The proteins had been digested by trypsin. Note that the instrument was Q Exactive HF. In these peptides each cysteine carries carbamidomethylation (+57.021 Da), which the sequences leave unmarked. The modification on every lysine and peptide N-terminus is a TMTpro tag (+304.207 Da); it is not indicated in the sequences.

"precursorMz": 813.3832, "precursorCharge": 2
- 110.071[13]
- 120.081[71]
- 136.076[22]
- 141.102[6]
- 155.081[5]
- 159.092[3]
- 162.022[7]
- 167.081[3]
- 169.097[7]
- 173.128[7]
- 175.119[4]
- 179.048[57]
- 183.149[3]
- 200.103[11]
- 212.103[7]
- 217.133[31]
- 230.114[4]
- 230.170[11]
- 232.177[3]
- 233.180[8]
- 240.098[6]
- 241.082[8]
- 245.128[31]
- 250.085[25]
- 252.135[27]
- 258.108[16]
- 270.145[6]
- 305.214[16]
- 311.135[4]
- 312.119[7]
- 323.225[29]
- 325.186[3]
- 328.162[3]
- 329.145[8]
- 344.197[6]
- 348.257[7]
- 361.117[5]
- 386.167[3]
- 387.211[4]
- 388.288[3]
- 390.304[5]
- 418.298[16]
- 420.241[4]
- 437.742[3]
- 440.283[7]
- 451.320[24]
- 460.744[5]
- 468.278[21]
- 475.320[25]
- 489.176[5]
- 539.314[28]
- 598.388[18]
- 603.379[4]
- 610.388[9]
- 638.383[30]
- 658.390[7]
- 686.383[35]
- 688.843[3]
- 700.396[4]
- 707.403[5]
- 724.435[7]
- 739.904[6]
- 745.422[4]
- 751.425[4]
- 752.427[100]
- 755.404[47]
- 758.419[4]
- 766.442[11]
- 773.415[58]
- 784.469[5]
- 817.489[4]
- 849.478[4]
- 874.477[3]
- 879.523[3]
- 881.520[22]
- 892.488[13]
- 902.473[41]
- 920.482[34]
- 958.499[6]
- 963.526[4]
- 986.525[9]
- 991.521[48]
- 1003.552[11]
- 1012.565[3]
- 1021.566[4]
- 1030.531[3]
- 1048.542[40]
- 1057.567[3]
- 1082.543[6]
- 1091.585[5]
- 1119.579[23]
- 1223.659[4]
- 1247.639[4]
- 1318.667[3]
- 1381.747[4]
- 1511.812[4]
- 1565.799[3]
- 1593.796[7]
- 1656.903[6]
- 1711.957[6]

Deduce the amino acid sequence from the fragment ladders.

At charge 2+, a precursor m/z of 813.3832 gives a neutral mass of 1624.752 Da.

b ions read from the N-terminal end; the starting point is a proton (1.007):
b1 468.278: +467.271 = Y with the terminal +304.21
b2 539.314: +71.036 = A
b3 686.383: +147.069 = F
b4 773.415: +87.032 = S
b5 920.482: +147.067 = F
b6 991.521: +71.039 = A
b7 1048.542: +57.021 = G
b8 1119.579: +71.037 = A
b9 1247.639: +128.060 = Q
Subtract the last b ion from the whole peptide (MH+, less water): 360.11 = residues not identified by this step

Combined: YAFSFAGAQ[gap 360.11]. These steps give only the mass of each gap.

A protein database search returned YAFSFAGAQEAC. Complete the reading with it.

- EAC[Carbamidomethyl]: calculated 360.110, observed 360.11
Peptide mass: 1624.752 Da (calculated).

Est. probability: 99%
Ion assignments: imm F at 120.081, imm Y at 136.076, y1 at 179.048, internal AQ at 200.103, internal QE-CO at 230.114, internal QE-H2O at 240.098, y2 at 250.085, internal QE at 258.108, cleaved tag at 305.214, internal AQE-H2O at 311.135, internal AGAQ at 328.162, internal AQE at 329.145, y3-H2O at 361.117, internal GAQE at 386.167, a1 at 440.283, b1 at 468.278, y4-H2O at 489.176, b2 at 539.314, a3 at 658.390, b3 at 686.383, a4 at 745.422, b4-H2O at 755.404, b4 at 773.415, a5 at 892.488, b5-H2O at 902.473, b5 at 920.482, a6 at 963.526, b6 at 991.521, b7-H2O at 1030.531, b7 at 1048.542, a8 at 1091.585, b8 at 1119.579, b9 at 1247.639